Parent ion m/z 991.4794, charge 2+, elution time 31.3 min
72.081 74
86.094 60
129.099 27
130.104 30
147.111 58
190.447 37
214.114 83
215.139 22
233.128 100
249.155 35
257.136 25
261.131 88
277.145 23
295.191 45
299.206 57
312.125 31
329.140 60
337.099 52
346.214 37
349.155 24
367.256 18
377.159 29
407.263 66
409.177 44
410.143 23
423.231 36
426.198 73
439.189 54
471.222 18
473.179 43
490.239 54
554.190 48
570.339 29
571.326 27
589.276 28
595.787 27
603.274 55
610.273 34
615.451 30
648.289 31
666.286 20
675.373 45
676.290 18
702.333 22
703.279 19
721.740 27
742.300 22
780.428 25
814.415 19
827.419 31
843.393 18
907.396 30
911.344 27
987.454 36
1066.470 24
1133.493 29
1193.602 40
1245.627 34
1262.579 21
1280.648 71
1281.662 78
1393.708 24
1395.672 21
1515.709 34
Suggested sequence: VNDPYISTDYMIYLFK
Certainty: 99%
Molecular formula: C94H136N18O27S
Theoretical neutral mass: 1980.9543 Da
Backbone bonds with an ion: 9 of 15
Source protein: glyceraldehyde-3-phosphate dehydrogenase (phosphorylating) (413924, A0A7M7GYR6)
Neutral mass: 1980.944 Da
Residues the ladder does not order: V1-N2, T8-I12, L14-F15
Peak annotations:
* 214.114 = b2
* 1281.662 = y10 M+1
* 72.081 = V immonium
* 426.198 = b4
* 1280.648 = y10
* 407.263 = y3
* 86.094 = L/I immonium
* 329.140 = b3
* 147.111 = y1
* 409.177 = b4-NH3
* 1193.602 = y9
* 987.454 = b9-H2O
* 312.125 = b3-NH3
* 827.419 = y13(2+)
* 570.339 = y4
* 589.276 = b5
* 129.099 = y1-H2O
* 1393.708 = y11
* 277.145 = y2-NH3
* 410.143 = internal-DYM
* 702.333 = b6
* 1262.579 = y10-H2O

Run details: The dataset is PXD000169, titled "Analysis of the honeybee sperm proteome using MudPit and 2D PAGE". The sample was taken from Apis mellifera. Recorded for this sample: material: sperm; time: adult male, 2-3 weeks after emergence; method: MudPIT, strong cation exchange then C18, Agilent QTOF. Proteins were subjected to digestion with trypsin.